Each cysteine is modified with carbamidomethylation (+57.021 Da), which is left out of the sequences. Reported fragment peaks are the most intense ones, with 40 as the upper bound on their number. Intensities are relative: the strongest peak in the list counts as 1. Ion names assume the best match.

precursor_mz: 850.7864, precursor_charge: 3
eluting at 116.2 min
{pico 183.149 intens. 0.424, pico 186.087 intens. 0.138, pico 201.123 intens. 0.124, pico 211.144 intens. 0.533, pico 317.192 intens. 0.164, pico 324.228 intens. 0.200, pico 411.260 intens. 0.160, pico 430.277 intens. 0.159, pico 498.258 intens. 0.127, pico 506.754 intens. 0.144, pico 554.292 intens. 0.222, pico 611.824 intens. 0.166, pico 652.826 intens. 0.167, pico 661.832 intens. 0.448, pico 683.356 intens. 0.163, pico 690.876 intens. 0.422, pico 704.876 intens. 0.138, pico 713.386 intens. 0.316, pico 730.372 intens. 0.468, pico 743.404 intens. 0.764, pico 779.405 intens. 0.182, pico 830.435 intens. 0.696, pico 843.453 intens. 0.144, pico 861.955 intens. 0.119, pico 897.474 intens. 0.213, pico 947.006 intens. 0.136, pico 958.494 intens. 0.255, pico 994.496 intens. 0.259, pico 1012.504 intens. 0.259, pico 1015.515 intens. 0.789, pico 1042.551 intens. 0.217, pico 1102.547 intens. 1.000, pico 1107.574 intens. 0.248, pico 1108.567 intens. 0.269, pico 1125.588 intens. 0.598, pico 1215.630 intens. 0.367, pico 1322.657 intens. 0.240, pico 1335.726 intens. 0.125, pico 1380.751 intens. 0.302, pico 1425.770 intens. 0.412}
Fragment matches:
317.192: y3 +AAR
430.277: y4 +I
743.404: y7 +PTD
830.435: y8 +S
958.494: y9 +Q
1015.515: y10 +G
1102.547: y11 +S
1215.630: y12 +I
1425.770: y14 +PI
713.386: y14(2+)
1012.504: b10
1125.588: b11 +L
1335.726: b13 +PI
704.876: y14-17(2+)
779.405: b8-17
994.496: b10-18
1107.574: b11-18
1108.567: b11-17
183.149: internal LP-28
186.087: internal AN
201.123: internal IS
211.144: internal LP
324.228: internal LPI
411.260: internal PIIS
498.258: internal PTDIA
Best candidate: QLGAQANIDTLPIISGQSPTDIAAR, probability 0.99
Chemical formula: C109H184N32O38
Precursor mass error: -3.0 ppm
Explained intensity: 71%
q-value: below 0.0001
Stretches of unproven order: Q1-T10, P12-I13, P19-D21, A23-R25

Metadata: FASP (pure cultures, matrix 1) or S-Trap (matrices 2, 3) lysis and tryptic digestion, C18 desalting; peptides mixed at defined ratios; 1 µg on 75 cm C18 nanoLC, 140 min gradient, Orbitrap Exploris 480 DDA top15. Proteolysis: trypsin. Run on Orbitrap Exploris 480, fragmented with HCD.